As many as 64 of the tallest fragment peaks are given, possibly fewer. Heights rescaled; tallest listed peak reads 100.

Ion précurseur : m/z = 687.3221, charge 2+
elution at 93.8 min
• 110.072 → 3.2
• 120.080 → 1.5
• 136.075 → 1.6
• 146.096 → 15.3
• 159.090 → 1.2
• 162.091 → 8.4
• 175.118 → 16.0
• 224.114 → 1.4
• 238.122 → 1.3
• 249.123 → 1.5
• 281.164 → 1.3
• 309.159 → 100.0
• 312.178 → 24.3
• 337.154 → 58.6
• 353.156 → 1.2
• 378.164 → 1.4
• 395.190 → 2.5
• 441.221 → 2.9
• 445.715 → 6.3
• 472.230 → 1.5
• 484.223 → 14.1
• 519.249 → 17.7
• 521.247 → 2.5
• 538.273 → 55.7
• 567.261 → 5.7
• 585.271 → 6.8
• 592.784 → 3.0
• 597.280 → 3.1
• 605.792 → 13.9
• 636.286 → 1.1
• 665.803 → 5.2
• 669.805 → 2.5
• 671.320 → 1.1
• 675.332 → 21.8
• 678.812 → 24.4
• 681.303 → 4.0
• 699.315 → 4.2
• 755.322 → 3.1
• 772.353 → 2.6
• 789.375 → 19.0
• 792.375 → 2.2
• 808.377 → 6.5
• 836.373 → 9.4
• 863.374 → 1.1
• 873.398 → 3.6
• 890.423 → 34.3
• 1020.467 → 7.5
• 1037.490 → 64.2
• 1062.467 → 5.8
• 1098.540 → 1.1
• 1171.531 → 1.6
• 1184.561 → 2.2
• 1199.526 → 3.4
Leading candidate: [+26.0157]-YFFTNHPEHR
Estimated probability: 0.90
PTMs: an acetaldehyde adduct on the N-terminus
Calculated monoisotopic mass: 1372.6313 Da
Mass error: -1.2 ppm
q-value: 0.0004
Order not fixed by the main ion series: none
Peak identities:
- 175.118: y1
- 312.178: y2
- 441.221: y3
- 538.273: y4
- 675.332: y5
- 789.375: y6
- 395.190: y6(2+)
- 890.423: y7
- 445.715: y7(2+)
- 1037.490: y8
- 519.249: y8(2+)
- 1184.561: y9
- 592.784: y9(2+)
- 337.154: b2
- 484.223: b3
- 585.271: b4
- 699.315: b5
- 836.373: b6
- 1062.467: b8
- 1199.526: b9
- 521.247: y4-17
- 772.353: y6-17
- 873.398: y7-17
- 1020.467: y8-17
- 567.261: b4-18
- 681.303: b5-18
- 162.091: a1
- 309.159: a2
- 671.320: a5
- 808.377: a6
- 1171.531: a9
- 678.812: parent-17(2+)
- 249.123: int(FT)
- 353.156: int(TNH)
- 110.072: immonium H
- 120.080: immonium F
- 136.075: immonium Y

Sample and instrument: Organism(s): Heligmosomoides polygyrus bakeri. Sample details: material: excretory-secretory products; time: L4 stage (6 days post infection). enzyme=trypsin. The experiment used LTQ Orbitrap Elite as its mass spectrometer.